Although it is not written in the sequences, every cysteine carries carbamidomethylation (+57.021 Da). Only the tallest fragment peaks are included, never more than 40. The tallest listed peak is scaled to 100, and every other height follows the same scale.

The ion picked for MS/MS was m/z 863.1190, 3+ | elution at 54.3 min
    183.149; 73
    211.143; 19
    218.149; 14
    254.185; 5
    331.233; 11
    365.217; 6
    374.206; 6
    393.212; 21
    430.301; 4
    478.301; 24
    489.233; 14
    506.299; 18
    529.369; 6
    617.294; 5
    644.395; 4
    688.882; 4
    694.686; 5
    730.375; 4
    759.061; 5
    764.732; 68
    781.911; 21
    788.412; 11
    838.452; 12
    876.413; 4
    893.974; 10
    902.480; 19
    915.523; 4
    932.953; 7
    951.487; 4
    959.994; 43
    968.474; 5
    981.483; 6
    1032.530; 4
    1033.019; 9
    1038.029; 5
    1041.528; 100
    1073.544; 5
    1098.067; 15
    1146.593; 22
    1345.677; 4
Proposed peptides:
  [-17.0265]-QLAPIYDQLGEAFKDRDDVVIAK - firm
Chemical formula: C117H183N29O37; Precursor mass error: +0.9 ppm; Bond coverage: 15 of 22; Protein match: Protein disulfide-isomerase (NEZAVI_LOCUS9495, A0A9P0HDX3); Position in protein: 403-425; Species: Nezara viridula; Neutral mass: 2586.335 Da; Residues whose order the peaks leave open: Q1-L2, G10-E11, A12-D15, R16-D17, A22-K23
Ions assigned: PI-CO internal at 183.149; PI internal at 211.143; y2 at 218.149; y3 at 331.233; a4 at 365.217; PIY internal at 374.206; b4 at 393.212; y4 at 430.301; a5 at 478.301; PIYD internal at 489.233; b5 at 506.299; y5 at 529.369; PIYDQ internal at 617.294; y6 at 644.395; y12^2 at 688.882; PIYDQL internal at 730.375; y20^3 at 764.732; y14^2 at 781.911; y21^3 at 788.412; y15^2 at 838.452; y16-NH3^2 at 893.974; y16^2 at 902.480; y8 at 915.523; y17-NH3^2 at 951.487; y17^2 at 959.994; y18-NH3^2 at 1033.019; y18^2 at 1041.528; y19^2 at 1098.067; y20^2 at 1146.593

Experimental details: Taxon: Nezara viridula. Experimental condition: material: salivary glands; sex and stage: mature female; extract: soluble protein extract, trypsin digest. Proteins were subjected to digestion with trypsin. MS used: Q Exactive Plus.